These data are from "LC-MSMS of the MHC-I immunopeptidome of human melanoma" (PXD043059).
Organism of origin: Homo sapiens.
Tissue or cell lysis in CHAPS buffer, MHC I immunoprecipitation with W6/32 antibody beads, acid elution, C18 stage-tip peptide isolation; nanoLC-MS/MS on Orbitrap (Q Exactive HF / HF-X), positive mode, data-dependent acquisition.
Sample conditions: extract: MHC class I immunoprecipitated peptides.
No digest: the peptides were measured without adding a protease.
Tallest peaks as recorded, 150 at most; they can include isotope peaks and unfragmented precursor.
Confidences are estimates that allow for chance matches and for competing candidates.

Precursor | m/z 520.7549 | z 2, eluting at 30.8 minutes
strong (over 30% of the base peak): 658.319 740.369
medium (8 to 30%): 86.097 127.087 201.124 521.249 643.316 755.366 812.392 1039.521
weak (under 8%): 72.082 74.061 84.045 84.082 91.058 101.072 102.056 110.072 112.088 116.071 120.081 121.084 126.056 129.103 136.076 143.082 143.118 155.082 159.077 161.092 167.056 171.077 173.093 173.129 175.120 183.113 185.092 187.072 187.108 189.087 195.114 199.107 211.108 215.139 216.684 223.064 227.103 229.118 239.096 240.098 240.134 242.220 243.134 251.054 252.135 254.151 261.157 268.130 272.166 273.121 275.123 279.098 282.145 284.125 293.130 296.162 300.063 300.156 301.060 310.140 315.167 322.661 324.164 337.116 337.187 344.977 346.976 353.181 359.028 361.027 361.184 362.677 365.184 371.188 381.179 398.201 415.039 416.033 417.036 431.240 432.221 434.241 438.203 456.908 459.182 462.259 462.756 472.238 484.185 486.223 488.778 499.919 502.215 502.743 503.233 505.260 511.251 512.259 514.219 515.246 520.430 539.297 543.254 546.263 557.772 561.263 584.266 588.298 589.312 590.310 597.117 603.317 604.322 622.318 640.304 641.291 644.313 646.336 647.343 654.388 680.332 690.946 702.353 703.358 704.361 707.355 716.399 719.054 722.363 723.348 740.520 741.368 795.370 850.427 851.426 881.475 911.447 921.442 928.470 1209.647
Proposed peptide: EVGPPEAGER
Confidence: 99%
PTMs: none
Theoretical neutral mass: 1039.4934 Da
Mass error: +1.7 ppm
Matched intensity: 31%
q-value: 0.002
Organism: Homo sapiens
Observed mass: 1039.495 Da
Order not shown by the fragments: E1-V2, G8-E9
Annotated peaks:
658.32: y6
755.37: y7
812.39: y8
201.12: a2
432.22: y4
175.12: y1
211.11: b2-H2O
72.08: imm(V)
561.26: y5
102.06: a1
361.18: y3
84.05: imm(E-H2O)
254.15: internal VGP
229.12: b2
365.18: b4-H2O
112.09: imm(R-NH3)
381.18: internal GPPE
268.13: b3-H2O
680.33: b7
252.14: internal GPP
640.30: y6-H2O
543.25: y5-H2O
795.37: y8-NH3
641.29: y6-NH3